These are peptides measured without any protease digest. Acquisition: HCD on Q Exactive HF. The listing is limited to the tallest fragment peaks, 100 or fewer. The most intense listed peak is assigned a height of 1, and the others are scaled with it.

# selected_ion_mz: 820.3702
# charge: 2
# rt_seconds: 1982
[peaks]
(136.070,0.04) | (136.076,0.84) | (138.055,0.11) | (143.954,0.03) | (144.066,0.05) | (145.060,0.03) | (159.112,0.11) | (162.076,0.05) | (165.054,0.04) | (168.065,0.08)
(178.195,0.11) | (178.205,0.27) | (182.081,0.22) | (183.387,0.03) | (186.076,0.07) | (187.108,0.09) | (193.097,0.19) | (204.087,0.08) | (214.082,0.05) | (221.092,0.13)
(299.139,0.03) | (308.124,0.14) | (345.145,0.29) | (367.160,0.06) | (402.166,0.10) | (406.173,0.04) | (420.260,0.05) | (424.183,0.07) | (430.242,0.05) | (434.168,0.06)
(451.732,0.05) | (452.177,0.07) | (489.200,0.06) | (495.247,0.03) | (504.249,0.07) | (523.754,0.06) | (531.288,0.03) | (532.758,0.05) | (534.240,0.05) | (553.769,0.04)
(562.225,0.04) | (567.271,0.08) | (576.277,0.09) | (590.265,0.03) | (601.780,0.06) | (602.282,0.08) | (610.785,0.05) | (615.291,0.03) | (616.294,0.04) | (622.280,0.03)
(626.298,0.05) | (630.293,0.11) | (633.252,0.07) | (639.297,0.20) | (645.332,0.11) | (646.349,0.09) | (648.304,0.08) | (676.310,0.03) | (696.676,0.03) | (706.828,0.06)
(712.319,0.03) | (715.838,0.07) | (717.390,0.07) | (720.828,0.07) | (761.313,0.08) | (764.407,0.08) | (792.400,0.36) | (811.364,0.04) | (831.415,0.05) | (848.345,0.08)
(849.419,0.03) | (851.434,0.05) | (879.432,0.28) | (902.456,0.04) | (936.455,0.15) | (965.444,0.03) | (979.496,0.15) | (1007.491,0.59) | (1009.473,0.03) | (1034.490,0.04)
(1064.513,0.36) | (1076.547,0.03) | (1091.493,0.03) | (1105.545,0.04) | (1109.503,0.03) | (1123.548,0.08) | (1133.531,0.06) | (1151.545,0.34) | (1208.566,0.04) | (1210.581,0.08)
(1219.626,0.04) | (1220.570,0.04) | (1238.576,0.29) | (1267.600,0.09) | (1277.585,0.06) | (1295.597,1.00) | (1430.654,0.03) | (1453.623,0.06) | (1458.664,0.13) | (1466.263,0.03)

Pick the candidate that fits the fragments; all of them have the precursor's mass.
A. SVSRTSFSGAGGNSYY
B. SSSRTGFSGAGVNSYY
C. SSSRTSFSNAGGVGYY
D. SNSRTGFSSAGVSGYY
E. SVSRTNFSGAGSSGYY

(E)
Count of matched b and y ions: 10 for A, 7 for B, 7 for C, 11 for D and 25 for E.

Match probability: 99%
Ions assigned: [(182.081, "y(1) +Y"), (345.145, "y(2) +Y"), (402.166, "y(3) +G"), (489.200, "y(4) +S"), (633.252, "y(6) +GS"), (761.313, "y(8) +GA"), (848.345, "y(9) +S"), (1453.623, "y(14)"), (187.108, "b(2) +SV"), (430.242, "b(4) +SR"), (531.288, "b(5) +T"), (645.332, "b(6) +N"), (792.400, "b(7) +F"), (879.432, "b(8) +S"), (936.455, "b(9) +G"), (1007.491, "b(10) +A"), (504.249, "b(10)^2"), (1064.513, "b(11) +G"), (532.758, "b(11)^2"), (1151.545, "b(12) +S"), (576.277, "b(12)^2"), (1238.576, "b(13) +S"), (1295.597, "b(14) +G"), (648.304, "b(14)^2"), (1458.664, "b(15) +Y"), (495.247, "b(10)-H2O^2"), (523.754, "b(11)-H2O^2"), (1133.531, "b(12)-H2O"), (567.271, "b(12)-H2O^2"), (1220.570, "b(13)-H2O"), (610.785, "b(13)-H2O^2"), (1277.585, "b(14)-H2O"), (639.297, "b(14)-H2O^2"), (720.828, "b(15)-H2O^2"), (159.112, "a(2)"), (764.407, "a(7)"), (851.434, "a(8)"), (979.496, "a(10)"), (1123.548, "a(12)"), (1210.581, "a(13)"), (1267.600, "a(14)"), (811.364, "precursor-H2O^2"), (145.060, "internal-SG"), (193.097, "internal-GY-CO"), (221.092, "internal-GY"), (308.124, "internal-SGY"), (406.173, "internal-NFSG"), (136.076, "immonium Y")]